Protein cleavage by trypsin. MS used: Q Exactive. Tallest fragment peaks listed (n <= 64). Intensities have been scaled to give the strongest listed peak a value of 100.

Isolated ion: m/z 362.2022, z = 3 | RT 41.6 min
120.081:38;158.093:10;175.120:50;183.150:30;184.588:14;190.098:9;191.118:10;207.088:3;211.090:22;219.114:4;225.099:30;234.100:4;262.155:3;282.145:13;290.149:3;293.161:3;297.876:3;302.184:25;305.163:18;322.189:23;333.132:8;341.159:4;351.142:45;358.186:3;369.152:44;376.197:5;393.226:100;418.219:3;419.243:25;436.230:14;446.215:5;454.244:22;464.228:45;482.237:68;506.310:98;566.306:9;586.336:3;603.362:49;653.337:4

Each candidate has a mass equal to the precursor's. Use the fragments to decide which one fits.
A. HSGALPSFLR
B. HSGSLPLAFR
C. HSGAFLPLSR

B (HSGSLPLAFR). Tally of matched b and y ions: 3 for A, 10 for B and 3 for C.

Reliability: 99%
Marked peaks:
120.081 F immonium
158.093 y1-NH3
175.120 y1
191.118 AF-CO internal
207.088 b2-H2O
219.114 AF internal
225.099 b2
290.149 b6²⁺
302.184 y5²⁺
305.163 y2-NH3
322.189 y2
341.159 a4
351.142 b4-H2O
369.152 b4
376.197 y3-NH3
393.226 y3
454.244 a5
464.228 b5-H2O
482.237 b5
506.310 y4
586.336 y5-NH3
603.362 y5